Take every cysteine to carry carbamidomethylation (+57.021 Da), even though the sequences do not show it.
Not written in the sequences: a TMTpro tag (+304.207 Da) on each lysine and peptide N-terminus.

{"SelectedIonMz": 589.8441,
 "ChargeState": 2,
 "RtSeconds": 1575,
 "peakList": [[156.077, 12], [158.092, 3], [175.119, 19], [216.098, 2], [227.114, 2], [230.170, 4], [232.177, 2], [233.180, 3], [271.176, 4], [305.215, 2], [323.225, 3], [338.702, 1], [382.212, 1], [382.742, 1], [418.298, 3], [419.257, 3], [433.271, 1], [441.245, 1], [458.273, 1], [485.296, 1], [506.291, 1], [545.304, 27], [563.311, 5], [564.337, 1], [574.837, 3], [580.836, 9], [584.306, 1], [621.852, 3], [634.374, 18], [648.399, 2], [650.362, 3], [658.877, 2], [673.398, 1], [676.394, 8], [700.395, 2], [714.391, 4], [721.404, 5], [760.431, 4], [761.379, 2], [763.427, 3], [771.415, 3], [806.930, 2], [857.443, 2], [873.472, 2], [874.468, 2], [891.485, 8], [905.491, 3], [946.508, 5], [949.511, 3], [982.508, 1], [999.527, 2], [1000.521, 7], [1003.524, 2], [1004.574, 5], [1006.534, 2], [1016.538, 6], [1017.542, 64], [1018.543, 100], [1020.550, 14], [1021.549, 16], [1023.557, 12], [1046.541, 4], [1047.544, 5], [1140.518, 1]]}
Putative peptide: NSGLSQLR [near certain, 99%]
Modifications: only the fixed ones
Molecular formula: C43[13C]7H88N14[15N]2O16
Calculated mass: 1177.6740 Da
Precursor mass error: -0.3 ppm
Matched intensity: 24%
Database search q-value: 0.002
Protein match: HECT domain E3 ubiquitin protein ligase 4 (Hectd4, E9Q2E4)
Protein's organism: Mus musculus
Marked peaks: 158.092 (y(1)-NH3) | 175.119 (y(1)) | 271.176 (y(2)-NH3) | 305.215 (cleaved tag) | 419.257 (b(1)) | 506.291 (b(2)) | 545.304 (b(3)-H2O) | 563.311 (b(3)) | 580.836 (p-H2O^2) | 648.399 (a(4)) | 673.398 (y(6)) | 676.394 (b(4)) | 760.431 (y(7)) | 763.427 (b(5)) | 873.472 (b(6)-H2O) | 874.468 (b(6)-H2O 13C) | 891.485 (b(6)) | 1004.574 (b(7))

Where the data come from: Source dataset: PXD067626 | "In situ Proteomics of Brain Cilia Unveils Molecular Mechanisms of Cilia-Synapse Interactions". The biological material was derived from Mus musculus. Proximity biotinylation with an Arl13b-TurboID knock-in mouse was used to map the proteome of primary cilia in brain and compare it with kidney cilia. Streptavidin-enriched biotinylated proteins from TurboID and control tissues were quantified by multiplexed TMTpro proteomics after high-pH fractionation. Sample conditions: extract: streptavidin-enriched biotinylated proteins; fraction: fraction 11. The enzyme used for digestion was trypsin. Fragmentation = HCD.